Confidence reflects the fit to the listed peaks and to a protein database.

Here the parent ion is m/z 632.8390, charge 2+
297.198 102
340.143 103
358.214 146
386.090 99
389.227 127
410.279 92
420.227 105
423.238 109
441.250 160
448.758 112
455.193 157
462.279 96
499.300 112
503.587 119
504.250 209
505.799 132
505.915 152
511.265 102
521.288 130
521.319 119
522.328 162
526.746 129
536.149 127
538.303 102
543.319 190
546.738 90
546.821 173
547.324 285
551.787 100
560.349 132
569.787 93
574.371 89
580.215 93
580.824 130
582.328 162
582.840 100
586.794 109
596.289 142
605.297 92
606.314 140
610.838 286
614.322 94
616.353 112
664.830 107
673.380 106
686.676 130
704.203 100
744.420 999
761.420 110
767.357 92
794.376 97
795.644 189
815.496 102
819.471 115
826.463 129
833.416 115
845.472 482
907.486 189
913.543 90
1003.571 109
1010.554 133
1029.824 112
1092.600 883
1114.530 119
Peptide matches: {"TAK[+57.0215]YLPNIC[+57.0215]K": "weak"}
Peaks accounted for:
y(6)	744.420
y(7)	907.486
y(8)	1092.600
y(9)^2+	582.328
b(3)	358.214
b(4)	521.288
b(7)	845.472
b(7)^2+	423.238
b(4)-NH3	504.250
b(5)-H2O	616.353
internal K[+57.0215]YL	462.279

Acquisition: Sample species: Arabidopsis thaliana. The study seeks proteins that interact with the kinase BSK1 in Arabidopsis. Experimental condition: material: seedlings; time: 10 days; extract: anti-GFP immunoprecipitation. Digested with trypsin. Fragment spectra were generated by CID and measured on timsTOF Pro.